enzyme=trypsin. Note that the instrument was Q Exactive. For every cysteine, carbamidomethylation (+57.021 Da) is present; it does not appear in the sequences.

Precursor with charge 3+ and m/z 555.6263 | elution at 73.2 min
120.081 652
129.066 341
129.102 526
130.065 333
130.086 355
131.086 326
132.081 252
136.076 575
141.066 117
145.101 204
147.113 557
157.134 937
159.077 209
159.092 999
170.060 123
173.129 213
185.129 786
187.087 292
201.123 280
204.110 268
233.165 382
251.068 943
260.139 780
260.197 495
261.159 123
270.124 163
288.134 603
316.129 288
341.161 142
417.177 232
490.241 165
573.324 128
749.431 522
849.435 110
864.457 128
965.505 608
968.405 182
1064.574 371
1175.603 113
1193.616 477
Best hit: IATWEVTDFRGELK (prob. 99%)
Elemental formula: C76H117N19O23
Monoisotopic mass: 1663.8570 Da
Backbone bonds with an ion: 8 of 13
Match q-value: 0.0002
Residues the ladder does not order: I1-A2, T3-W4, F9-E12
Matched peaks:
120.081 652 Imm-F
129.066 341 none
129.102 526 y1-H2O
130.065 333 none
130.086 355 y1-NH3
131.086 326 none
132.081 252 none
136.076 575 none
141.066 117 none
145.101 204 none
147.113 557 y1
157.134 937 a2
159.077 209 none
159.092 999 Imm-W
170.060 123 none
173.129 213 internal-VT-CO
185.129 786 b2
187.087 292 none
201.123 280 internal-VT
204.110 268 none
233.165 382 none
251.068 943 none
260.139 780 internal-TW-CO
260.197 495 y2
261.159 123 none
270.124 163 internal-TW-H2O
288.134 603 internal-TW
316.129 288 internal-WE
341.161 142 none
417.177 232 internal-TWE
490.241 165 internal-FRGE
573.324 128 none
749.431 522 y6
849.435 110 none
864.457 128 y7
965.505 608 y8
968.405 182 none
1064.574 371 y9
1175.603 113 y10-H2O
1193.616 477 y10